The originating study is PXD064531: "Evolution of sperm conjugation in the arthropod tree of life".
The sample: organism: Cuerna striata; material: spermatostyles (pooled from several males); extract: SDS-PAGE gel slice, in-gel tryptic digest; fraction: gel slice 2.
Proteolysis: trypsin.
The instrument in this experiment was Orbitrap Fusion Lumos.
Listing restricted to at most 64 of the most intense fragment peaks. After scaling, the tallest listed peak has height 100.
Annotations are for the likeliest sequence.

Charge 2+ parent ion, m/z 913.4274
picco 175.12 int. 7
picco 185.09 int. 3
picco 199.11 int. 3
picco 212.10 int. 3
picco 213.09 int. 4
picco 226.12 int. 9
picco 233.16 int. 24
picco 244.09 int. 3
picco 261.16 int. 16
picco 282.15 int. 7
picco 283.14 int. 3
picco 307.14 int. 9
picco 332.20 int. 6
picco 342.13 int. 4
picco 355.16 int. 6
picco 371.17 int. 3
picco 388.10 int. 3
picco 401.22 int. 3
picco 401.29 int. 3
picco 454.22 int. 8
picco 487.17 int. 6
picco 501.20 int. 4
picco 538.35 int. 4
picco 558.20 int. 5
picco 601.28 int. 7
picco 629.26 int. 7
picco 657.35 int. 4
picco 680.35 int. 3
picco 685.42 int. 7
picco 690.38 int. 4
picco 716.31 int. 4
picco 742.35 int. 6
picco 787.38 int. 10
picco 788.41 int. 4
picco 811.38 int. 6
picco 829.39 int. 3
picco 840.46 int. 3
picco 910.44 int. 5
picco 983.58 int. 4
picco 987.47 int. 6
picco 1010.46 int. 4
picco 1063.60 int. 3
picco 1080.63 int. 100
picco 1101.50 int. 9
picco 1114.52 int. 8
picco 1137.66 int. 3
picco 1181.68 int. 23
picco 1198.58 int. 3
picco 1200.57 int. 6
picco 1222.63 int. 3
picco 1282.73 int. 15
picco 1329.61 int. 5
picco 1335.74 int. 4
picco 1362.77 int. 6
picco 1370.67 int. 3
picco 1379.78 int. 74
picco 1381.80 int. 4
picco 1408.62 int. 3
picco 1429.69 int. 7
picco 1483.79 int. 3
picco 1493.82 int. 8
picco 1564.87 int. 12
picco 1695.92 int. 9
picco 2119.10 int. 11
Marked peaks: 307.14 -> y2, 454.22 -> y3, 601.28 -> y4, 716.31 -> y5, 987.47 -> y8, 1101.50 -> y9, 1200.57 -> y10, 1329.61 -> y11
Sequence: VGDPQEVNSIADFFC[Carbamidomethyl]K (prob. 0.90)
Modified residues: carbamidomethylation on C15 | Formula: C80H120N20O27S | Monoisotopic mass: 1824.8352 Da | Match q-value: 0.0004 | Source protein: Fatty acid synthase (g.38084, A0A1B6FRX1) | Location: 145-160 | Order taken from the database: V1-Q5, S9-A11, C15-K16